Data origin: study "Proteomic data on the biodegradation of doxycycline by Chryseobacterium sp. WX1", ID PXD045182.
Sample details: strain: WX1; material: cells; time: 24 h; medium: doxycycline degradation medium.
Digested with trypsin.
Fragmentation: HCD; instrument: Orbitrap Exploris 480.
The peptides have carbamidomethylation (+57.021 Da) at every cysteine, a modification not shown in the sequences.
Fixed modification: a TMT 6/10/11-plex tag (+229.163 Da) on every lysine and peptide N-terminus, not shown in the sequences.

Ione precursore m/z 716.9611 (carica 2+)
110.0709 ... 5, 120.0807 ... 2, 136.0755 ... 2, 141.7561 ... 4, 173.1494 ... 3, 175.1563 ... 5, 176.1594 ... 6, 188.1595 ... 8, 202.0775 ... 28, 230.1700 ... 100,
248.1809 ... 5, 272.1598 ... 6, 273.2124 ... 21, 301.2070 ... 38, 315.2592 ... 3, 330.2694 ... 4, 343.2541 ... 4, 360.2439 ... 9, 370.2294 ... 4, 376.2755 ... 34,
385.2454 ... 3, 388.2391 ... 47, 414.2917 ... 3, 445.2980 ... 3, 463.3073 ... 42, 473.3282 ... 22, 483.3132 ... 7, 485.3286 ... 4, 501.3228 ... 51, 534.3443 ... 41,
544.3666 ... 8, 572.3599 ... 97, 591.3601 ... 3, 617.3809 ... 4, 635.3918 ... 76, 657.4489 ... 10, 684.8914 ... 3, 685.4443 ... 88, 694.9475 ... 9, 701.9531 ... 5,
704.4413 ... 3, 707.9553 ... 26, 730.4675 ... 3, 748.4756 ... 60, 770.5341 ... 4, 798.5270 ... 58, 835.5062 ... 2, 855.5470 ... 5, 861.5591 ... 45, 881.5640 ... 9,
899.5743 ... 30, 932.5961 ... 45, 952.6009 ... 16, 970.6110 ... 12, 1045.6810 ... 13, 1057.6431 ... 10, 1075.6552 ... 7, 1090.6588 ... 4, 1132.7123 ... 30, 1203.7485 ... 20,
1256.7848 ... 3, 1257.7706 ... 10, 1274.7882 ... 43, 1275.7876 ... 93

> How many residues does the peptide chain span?
It has 10 residues.

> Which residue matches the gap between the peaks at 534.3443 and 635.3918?
The interval measures 101.0475 and matches threonine (T), residue mass 101.0477.

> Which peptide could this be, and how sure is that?
ASLALLTASK (99%)

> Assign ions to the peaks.
230.1700 intact tag
572.3599 b4+
685.4443 b5+
635.3918 y4+
748.4756 y5+
798.5270 b6+
501.3228 b3+
388.2391 b2+
861.5591 y6+
932.5961 y7+
463.3073 y2+
534.3443 y3+
301.2070 b1+
376.2755 y1+
899.5743 b7+
1132.7123 y9+
707.9553 p-H2O++
473.3282 a3+
273.2124 a1+
952.6009 b8-H2O+
1045.6810 y8+
970.6110 b8+
1057.6431 b9+
657.4489 a5+
360.2439 a2+
881.5640 b7-H2O+
544.3666 a4+
483.3132 b3-H2O+
272.1598 int. SLA
617.3809 y4-H2O+
770.5341 a6+
370.2294 b2-H2O+
385.2454 int. SLAL
445.2980 y2-H2O+
730.4675 y5-H2O+

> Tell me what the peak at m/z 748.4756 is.
That's y5+ at m/z 748.4756, in other words the last 5 residues (LTASK), charge 1+.

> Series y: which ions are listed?
y1, y2, y3, y4, y5, y6, y7, y8 and y9.

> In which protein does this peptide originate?
MoxR family ATPase (EU348_11940, A0A411DNA2, Chryseobacterium indologenes), residues 278 to 287; number of other genes with the same peptide: 4.

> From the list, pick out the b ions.
b1, b2, b3, b4, b5, b6, b7, b8 and b9.